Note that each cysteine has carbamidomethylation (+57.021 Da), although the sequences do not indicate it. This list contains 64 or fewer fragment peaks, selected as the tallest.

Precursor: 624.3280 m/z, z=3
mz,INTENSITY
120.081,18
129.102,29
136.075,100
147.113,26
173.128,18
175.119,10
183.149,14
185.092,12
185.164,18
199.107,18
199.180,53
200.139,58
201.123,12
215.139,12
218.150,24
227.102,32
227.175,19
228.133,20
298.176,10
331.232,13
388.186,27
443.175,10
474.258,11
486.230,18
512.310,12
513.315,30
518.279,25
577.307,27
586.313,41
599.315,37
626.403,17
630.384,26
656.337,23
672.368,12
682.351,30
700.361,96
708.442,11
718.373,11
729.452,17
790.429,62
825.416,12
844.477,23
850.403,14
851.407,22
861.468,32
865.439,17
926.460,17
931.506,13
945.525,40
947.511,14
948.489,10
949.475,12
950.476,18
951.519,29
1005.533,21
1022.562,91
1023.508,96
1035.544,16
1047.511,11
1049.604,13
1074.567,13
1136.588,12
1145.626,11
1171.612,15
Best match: N[Deamidated]RVDLTPETDVDAILAK
Match confidence: 90%
Formula: C80H135N21O30; Calculated monoisotopic mass: 1869.9684 Da; Mass error: -3.3 ppm; Backbone bonds with an ion: 11 of 16; Measured neutral mass: 1869.962 Da; Order not fixed by the main ion series: N1-D4, D12-I14
Identified fragments: 147.113 (y1), 218.150 (y2), 331.232 (y3), 630.384 (y6), 729.452 (y7), 844.477 (y8), 945.525 (y9), 1074.567 (y10), 1171.612 (y11), 586.313 (y11(2+)), 486.230 (b4), 599.315 (b5), 700.361 (b6), 926.460 (b8), 129.102 (y1-H2O), 200.139 (y2-H2O), 201.123 (y2-NH3), 577.307 (y11-H2O(2+)), 682.351 (b6-H2O), 672.368 (a6), 443.175 (int(PETD))

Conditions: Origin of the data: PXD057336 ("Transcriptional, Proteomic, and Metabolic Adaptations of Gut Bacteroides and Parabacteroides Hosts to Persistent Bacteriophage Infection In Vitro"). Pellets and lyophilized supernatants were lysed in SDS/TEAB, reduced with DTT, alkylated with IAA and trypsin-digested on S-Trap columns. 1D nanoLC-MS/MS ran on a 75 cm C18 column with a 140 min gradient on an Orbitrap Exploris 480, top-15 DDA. Cleavage enzyme: trypsin. Instrument and fragmentation method: Orbitrap Exploris 480, HCD.